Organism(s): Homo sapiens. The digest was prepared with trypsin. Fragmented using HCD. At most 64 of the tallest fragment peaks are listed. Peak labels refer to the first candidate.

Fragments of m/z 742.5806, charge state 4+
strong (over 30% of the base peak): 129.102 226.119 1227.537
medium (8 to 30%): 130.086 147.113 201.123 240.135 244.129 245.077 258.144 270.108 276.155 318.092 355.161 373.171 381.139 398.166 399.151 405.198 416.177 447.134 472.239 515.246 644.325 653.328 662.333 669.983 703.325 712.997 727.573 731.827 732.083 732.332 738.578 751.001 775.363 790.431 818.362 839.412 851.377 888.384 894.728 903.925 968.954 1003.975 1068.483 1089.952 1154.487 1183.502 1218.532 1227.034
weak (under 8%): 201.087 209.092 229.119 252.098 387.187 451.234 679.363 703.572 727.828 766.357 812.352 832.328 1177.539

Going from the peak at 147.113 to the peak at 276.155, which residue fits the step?
They sit 129.042 apart, and that matches glutamate (E) (residue mass 129.043).

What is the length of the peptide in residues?
It has 24 residues.

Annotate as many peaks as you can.
129.102 -> y1-H2O | 1227.537 -> y20^2 M+1 | 244.129 -> int DK | 258.144 -> y2-H2O | 818.362 -> y20^3 | 276.155 -> y2 | 147.113 -> y1 | 201.123 -> int EV-CO | 373.171 -> int KED | 1227.034 -> y20^2 | 416.177 -> b3 | 398.166 -> b3-H2O | 790.431 -> y6 | 839.412 -> y13^2 | 662.333 -> y5 | 1218.532 -> y20-NH3^2 | 515.246 -> b4 | 399.151 -> b3-NH3 | 775.363 -> y12^2 | 1003.975 -> y16^2 | 644.325 -> y5-H2O | 318.092 -> int SDD | 355.161 -> int KED-H2O | 1068.483 -> y17^2 | 270.108 -> b2-NH3 | 1183.502 -> y19^2 | 851.377 -> y21^3 | 447.134 -> int SDDE | 903.925 -> y14^2 | 405.198 -> y3 | 245.077 -> int DE | 653.328 -> y10^2 | 751.001 -> y18^3 | 130.086 -> y1-NH3 | 1177.539 -> y9 | 387.187 -> y3-H2O | 812.352 -> b20^3 | 229.119 -> int EV | 451.234 -> y7-H2O^2 | 766.357 -> y12-H2O^2 | 201.087 -> int EA | 832.328 -> b7

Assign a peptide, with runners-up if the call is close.
(carb)-DKEVSDDEAEEKEDKEEEKEKEEK, 99%

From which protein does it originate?
Heat shock protein HSP 90-alpha (HSP90AA1, P07900), residues 227 to 250.

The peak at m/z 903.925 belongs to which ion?
At m/z 903.925: y14^2, corresponding to the last 14 residues (EKEDKEEEKEKEEK), charge 2+.